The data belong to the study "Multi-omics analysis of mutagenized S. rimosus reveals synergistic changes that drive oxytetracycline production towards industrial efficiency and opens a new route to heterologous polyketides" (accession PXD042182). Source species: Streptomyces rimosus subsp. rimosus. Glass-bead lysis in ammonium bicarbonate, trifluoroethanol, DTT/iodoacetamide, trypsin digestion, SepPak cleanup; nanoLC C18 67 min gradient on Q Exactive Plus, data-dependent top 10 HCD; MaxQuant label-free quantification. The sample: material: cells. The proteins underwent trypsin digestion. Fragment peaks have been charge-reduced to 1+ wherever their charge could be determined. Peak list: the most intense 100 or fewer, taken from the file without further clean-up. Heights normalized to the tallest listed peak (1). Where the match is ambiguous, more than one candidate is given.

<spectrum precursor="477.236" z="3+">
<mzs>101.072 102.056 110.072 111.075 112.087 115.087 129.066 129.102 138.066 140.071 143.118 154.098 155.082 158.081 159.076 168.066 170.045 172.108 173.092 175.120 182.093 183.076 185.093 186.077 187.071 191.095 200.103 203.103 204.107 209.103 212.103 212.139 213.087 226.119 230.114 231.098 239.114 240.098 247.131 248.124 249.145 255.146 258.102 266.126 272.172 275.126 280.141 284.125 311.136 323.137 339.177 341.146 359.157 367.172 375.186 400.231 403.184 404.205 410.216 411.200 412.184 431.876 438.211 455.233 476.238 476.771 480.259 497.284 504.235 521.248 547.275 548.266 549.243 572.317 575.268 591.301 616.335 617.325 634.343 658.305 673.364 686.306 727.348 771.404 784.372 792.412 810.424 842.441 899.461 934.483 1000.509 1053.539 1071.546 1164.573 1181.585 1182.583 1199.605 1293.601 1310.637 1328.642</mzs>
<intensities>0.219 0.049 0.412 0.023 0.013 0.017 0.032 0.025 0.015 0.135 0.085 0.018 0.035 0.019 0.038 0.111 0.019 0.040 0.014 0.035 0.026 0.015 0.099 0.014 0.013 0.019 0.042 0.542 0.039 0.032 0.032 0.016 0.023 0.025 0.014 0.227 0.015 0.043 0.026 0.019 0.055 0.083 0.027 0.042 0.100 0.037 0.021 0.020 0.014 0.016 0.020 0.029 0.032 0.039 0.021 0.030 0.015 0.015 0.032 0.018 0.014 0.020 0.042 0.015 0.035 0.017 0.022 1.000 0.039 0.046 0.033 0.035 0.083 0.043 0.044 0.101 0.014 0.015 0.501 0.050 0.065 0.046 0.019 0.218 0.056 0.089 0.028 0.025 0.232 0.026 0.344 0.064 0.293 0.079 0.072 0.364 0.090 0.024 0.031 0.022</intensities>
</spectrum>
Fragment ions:
175.120 → y1 +R
272.172 → y2 +P
400.231 → y3 +Q
497.284 → y4 +P
249.145 → y4(2+)
634.343 → y5 +H
771.404 → y6 +H
842.441 → y7 +A
899.461 → y8 +G
1000.509 → y9 +T
1071.546 → y10 +A
1199.605 → y11 +Q
1328.642 → y12 +E
231.098 → b2 +TE
359.157 → b3 +Q
255.146 → y2-NH3
480.259 → y4-NH3
1053.539 → y10-H2O
1181.585 → y11-H2O
1182.583 → y11-NH3
591.301 → y11-H2O(2+)
1310.637 → y12-H2O
213.087 → b2-H2O
341.146 → b3-H2O
412.184 → b4-H2O
203.103 → a2
129.066 → internal-GA
155.082 → internal-AT-H2O
159.076 → internal-TG
172.108 → internal-QA-CO
173.092 → internal-AT
200.103 → internal-QA
209.103 → internal-AH
212.103 → internal-ATG-H2O
226.119 → internal-PQ
230.114 → internal-ATG
247.131 → internal-HH-CO
266.126 → internal-GAH
275.126 → internal-HH
367.172 → internal-TGAH
403.184 → internal-GAHH
101.072 → imm Q
102.056 → imm E
110.072 → imm H
112.087 → imm R-NH3
111.075 → imm H iso1
204.107 → a2 iso1
Possible identities:
* TEQATGAHHPQPR, 0.99
PTMs: none
Theoretical neutral mass: 1428.6858 Da
Matched intensity: 75%
Cleavages seen: 12 of 12
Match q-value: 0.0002
Protein: Acetolactate synthase (ilvB2, A0ABY3YXL5)
Species: Streptomyces rimosus
Measured neutral mass: 1428.686 Da
Order not shown by the fragments: none